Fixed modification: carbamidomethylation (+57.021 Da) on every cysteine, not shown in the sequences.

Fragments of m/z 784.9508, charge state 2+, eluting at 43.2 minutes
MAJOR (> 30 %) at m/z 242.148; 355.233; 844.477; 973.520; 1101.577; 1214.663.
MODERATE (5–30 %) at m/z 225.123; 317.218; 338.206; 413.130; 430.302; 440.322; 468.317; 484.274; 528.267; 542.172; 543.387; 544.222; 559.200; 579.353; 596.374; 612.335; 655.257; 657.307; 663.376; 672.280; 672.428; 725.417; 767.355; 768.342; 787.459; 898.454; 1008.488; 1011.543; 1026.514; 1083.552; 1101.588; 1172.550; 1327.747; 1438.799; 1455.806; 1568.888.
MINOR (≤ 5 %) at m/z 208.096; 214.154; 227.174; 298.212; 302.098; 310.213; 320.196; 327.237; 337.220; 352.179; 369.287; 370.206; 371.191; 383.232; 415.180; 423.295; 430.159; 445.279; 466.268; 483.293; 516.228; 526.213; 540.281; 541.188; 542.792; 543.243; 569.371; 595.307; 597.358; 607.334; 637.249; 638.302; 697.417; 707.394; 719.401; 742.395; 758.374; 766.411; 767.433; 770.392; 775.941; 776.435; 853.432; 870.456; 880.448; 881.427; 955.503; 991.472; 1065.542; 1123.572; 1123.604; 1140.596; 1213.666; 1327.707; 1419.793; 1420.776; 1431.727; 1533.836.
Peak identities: 214.154 is a2+; 225.123 is b2-NH3+; 227.174 is internal LI; 242.148 is b2+; 302.098 is internal EGD; 317.218 is y3+; 327.237 is a3+; 337.220 is b3-H2O+; 338.206 is b3-NH3+; 355.233 is b3+; 371.191 is internal IQE; 415.180 is internal GDEI; 430.159 is internal QEGD; 430.302 is y4+; 440.322 is a4+; 468.317 is b4+; 483.293 is internal QLIQ; 484.274 is internal LIQE; 543.387 is y5+; 579.353 is b5-NH3+; 596.374 is b5+; 672.428 is y6+; 719.401 is y13-H2O++; 725.417 is b6+; 775.941 is precursor-H2O++; 776.435 is precursor-NH3++; 787.459 is y7+; 844.477 is y8+; 880.448 is b8-NH3+; 955.503 is y9-H2O+; 973.520 is y9+; 1026.514 is b9+; 1101.577 is y10+; 1214.663 is y11+; 1327.747 is y12+; 1455.806 is y13+; 1568.888 is precursor+
Assignment: LQLIQEGDEILLGK
Reliability: 0.99
Not ruled out: nothing close
PTMs: none; Error: +3.1 ppm; Explained intensity: 67%; Measured neutral mass: 1567.887 Da

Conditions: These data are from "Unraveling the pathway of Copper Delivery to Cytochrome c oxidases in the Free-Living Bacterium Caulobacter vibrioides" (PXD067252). In terms of species, the sample is from Caulobacter vibrioides NA1000. The sample: strain: NA1000; material: whole cells. Enzymatic digestion was performed using trypsin. Spectra were acquired on timsTOF Pro.